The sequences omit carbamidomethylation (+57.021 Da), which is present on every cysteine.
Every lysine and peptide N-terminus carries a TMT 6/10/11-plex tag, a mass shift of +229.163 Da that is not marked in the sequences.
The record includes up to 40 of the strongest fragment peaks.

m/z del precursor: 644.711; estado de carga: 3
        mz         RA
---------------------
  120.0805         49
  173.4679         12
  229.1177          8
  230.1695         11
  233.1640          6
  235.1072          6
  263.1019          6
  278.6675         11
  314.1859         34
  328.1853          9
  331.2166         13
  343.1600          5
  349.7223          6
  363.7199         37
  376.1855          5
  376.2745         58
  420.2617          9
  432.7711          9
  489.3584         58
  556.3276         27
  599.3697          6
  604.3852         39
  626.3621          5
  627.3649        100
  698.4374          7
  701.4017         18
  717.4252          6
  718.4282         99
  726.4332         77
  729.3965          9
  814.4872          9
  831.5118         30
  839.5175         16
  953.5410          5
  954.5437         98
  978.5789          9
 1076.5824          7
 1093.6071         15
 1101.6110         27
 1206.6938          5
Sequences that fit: {"TPQAVLDFLNDLK": 0.99}
Mods: only the fixed ones
Molecular formula: C83[13C]8H148N18[15N]2O25
Calculated monoisotopic mass: 1931.1134 Da
Backbone bonds with an ion: 11 of 12
Protein: Metalloendopeptidase-like protein (CTHT_0036690, G0S7K9)
Organism: Chaetomium thermophilum
Precursor neutral mass: 1931.111 Da
Residues the ladder does not order: P2-Q3
Explained peaks: {"627.3649": "b4", "718.4282": "y4", "954.5437": "b7", "726.4332": "b5", "489.3584": "y2", "376.2745": "y1", "120.0805": "imm(F)", "604.3852": "y3", "831.5118": "y5", "1101.6110": "b8", "556.3276": "b3", "701.4017": "y4-NH3", "839.5175": "b6", "1093.6071": "y7", "331.2166": "b1", "230.1695": "intact tag", "328.1853": "VLD internal", "814.4872": "y5-NH3", "978.5789": "y6", "229.1177": "LD internal", "698.4374": "a5", "1076.5824": "y7-NH3", "599.3697": "a4", "263.1019": "DF internal", "235.1072": "DF-CO internal", "343.1600": "LND internal", "376.1855": "LDF internal", "1206.6938": "y8"}

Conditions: Biological source: Thermochaetoides thermophila. Recorded for this sample: strain: CGMCC 3.17990; material: mycelium; medium: CCM medium; time: 3 days growth; temperature: 30, 50 and 55 °C mixed in one TMT set; fraction: 1. The proteins had been digested by trypsin. Instrument = Q Exactive Plus; fragmentation = HCD.